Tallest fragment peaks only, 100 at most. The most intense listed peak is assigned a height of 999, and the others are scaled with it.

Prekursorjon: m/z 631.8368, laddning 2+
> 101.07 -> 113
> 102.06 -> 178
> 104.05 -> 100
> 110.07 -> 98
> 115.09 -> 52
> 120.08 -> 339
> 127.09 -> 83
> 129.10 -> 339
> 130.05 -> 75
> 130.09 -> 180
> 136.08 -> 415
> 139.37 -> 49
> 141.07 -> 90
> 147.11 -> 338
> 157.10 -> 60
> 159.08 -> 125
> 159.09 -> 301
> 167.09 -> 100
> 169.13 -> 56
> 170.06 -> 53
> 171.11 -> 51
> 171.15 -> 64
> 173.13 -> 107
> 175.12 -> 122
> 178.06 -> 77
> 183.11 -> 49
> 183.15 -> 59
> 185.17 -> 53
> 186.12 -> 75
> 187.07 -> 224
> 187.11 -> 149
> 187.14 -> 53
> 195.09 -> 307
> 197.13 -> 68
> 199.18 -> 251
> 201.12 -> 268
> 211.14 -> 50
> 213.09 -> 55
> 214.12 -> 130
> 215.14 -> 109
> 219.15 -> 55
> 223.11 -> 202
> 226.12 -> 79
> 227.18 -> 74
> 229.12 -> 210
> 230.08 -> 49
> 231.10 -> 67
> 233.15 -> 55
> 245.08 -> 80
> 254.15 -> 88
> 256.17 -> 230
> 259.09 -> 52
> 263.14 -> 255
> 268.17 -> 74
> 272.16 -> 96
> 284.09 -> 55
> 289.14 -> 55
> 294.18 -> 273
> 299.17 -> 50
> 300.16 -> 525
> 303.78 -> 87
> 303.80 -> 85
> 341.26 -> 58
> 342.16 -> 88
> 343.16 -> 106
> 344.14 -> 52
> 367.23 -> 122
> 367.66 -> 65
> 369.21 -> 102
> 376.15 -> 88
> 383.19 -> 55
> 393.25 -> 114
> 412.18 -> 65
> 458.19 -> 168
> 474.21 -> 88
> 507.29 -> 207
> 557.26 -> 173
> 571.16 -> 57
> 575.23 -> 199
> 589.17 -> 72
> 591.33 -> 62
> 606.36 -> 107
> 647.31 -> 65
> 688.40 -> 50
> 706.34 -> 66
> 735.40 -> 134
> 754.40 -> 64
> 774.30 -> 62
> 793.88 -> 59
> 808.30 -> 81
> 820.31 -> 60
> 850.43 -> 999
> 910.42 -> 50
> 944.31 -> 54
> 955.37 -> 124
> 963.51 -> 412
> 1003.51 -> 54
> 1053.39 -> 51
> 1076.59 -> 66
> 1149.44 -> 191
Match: ADLIDEVNVFK (99%)
Theoretical neutral mass: 1261.6554 Da
Mass error: +2.9 ppm
Intensity explained: 38%
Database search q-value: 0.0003
Observed mass: 1261.659 Da
Specificity: one end was not made by the enzyme
Stretches of unproven order: A1-D2
Fragment annotation: 850.43 -> y7 | 300.16 -> b3 | 963.51 -> y8 | 129.10 -> y1-H2O | 120.08 -> imm. F | 147.11 -> y1 | 294.18 -> y2 | 187.07 -> b2 | 507.29 -> y4 | 130.09 -> y1-NH3 | 102.06 -> imm. E | 458.19 -> internal-DEVN | 735.40 -> y6 | 159.08 -> a2 | 393.25 -> y3 | 606.36 -> y5 | 343.16 -> internal-EVN | 272.16 -> a3 | 1076.59 -> y9 | 344.14 -> internal-DEV

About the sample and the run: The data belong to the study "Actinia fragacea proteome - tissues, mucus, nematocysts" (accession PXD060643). Derived from Actinia fragacea. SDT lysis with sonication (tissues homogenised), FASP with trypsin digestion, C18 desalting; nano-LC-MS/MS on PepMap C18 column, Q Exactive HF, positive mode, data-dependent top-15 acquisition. Conditions of this sample: extract: SDT buffer protein extract, trypsin digest. The proteins had been digested by trypsin. MS2 spectra: HCD, acquired on Q Exactive HF.